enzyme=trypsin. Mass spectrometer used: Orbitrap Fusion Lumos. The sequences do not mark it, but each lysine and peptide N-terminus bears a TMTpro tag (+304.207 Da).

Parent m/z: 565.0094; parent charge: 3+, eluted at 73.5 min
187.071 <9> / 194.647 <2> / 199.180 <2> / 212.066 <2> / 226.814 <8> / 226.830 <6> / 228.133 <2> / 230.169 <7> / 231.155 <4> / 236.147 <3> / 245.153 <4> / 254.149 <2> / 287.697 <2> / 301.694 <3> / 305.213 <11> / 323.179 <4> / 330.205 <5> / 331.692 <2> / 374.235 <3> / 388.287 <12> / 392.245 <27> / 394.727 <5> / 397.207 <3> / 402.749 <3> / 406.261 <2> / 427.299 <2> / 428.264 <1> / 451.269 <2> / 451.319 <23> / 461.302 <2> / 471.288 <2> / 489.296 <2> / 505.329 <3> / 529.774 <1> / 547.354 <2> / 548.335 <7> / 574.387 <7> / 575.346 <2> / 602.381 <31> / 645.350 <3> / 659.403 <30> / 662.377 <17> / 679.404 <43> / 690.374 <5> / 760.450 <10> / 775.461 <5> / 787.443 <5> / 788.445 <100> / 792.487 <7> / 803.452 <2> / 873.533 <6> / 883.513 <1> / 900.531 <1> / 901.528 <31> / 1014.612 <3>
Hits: {"SPIGELINNK": "very high, 99%"}
Mods: only the fixed ones
Matched intensity: 78%
Precursor neutral mass: 1692.006 Da
Order not fixed by the main ion series: none
Fragment matches:
187.071 <9> <internal-GE> / 194.647 <2> <unassigned> / 199.180 <2> <unassigned> / 212.066 <2> <unassigned> / 226.814 <8> <unassigned> / 226.830 <6> <unassigned> / 228.133 <2> <internal-IN> / 230.169 <7> <unassigned> / 231.155 <4> <unassigned> / 236.147 <3> <unassigned> / 245.153 <4> <unassigned> / 254.149 <2> <unassigned> / 287.697 <2> <unassigned> / 301.694 <3> <unassigned> / 305.213 <11> <whole tag> / 323.179 <4> <unassigned> / 330.205 <5> <unassigned> / 331.692 <2> <y3-17^2> / 374.235 <3> <unassigned> / 388.287 <12> <unassigned> / 392.245 <27> <b1> / 394.727 <5> <unassigned> / 397.207 <3> <internal-PIGE> / 402.749 <3> <unassigned> / 406.261 <2> <unassigned> / 427.299 <2> <unassigned> / 428.264 <1> <unassigned> / 451.269 <2> <unassigned> / 451.319 <23> <y1> / 461.302 <2> <a2> / 471.288 <2> <b2-18> / 489.296 <2> <b2> / 505.329 <3> <unassigned> / 529.774 <1> <unassigned> / 547.354 <2> <y2-18> / 548.335 <7> <y2-17> / 574.387 <7> <a3> / 575.346 <2> <unassigned> / 602.381 <31> <b3> / 645.350 <3> <unassigned> / 659.403 <30> <b4> / 662.377 <17> <y3-17> / 679.404 <43> <y3> / 690.374 <5> <unassigned> / 760.450 <10> <a5> / 775.461 <5> <y4-17> / 787.443 <5> <unassigned> / 788.445 <100> <b5> / 792.487 <7> <y4> / 803.452 <2> <unassigned> / 873.533 <6> <a6> / 883.513 <1> <b6-18> / 900.531 <1> <unassigned> / 901.528 <31> <b6> / 1014.612 <3> <b7>